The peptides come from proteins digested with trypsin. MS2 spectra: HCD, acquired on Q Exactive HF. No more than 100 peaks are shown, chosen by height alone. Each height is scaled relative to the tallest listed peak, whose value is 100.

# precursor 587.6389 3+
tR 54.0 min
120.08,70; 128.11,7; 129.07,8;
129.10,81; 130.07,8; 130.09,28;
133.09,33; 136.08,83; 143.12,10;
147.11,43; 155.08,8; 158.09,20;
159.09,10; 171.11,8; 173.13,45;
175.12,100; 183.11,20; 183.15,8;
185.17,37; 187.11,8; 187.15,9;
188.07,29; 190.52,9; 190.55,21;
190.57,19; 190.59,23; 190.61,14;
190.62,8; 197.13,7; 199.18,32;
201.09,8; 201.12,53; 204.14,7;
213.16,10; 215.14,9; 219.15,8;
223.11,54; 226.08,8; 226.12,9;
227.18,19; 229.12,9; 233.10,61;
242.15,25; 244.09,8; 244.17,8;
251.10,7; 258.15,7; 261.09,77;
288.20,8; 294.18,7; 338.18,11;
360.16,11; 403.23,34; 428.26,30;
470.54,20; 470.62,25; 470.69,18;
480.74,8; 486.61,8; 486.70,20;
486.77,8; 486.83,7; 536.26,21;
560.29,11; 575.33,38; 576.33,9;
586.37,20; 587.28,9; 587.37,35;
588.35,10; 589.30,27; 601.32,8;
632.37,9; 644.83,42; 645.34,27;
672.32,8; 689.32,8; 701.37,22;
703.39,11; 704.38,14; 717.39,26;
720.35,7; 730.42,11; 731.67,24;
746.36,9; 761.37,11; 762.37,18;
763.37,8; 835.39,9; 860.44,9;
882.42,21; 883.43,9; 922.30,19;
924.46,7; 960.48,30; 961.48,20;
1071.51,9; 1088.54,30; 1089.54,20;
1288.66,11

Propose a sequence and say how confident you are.
MEVISLQNEKADLDR
Est. probability: 90%

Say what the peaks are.
158.09 is y1-NH3 | 175.12 is y1 | 233.10 is a2 | 261.09 is b2 | 360.16 is b3 | 403.23 is y3 | 480.74 is y8^2 | 536.26 is y9-NH3^2 | 589.30 is y5 | 601.32 is y10^2 | 644.83 is y11^2 | 645.34 is y11^2 13C | 701.37 is y12^2 | 717.39 is y6 | 960.48 is y8 | 961.48 is y8 13C | 1071.51 is y9-NH3 | 1088.54 is y9 | 1089.54 is y9 13C | 1288.66 is y11

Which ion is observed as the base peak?
m/z 175.12 is y1: the last residue (R), charge 1+.

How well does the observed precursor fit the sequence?
The mass error is +9.9 ppm, as the calculated m/z is 587.6331.

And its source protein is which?
DNA repair protein RAD50 (RAD50, Q92878), residues 502 to 516.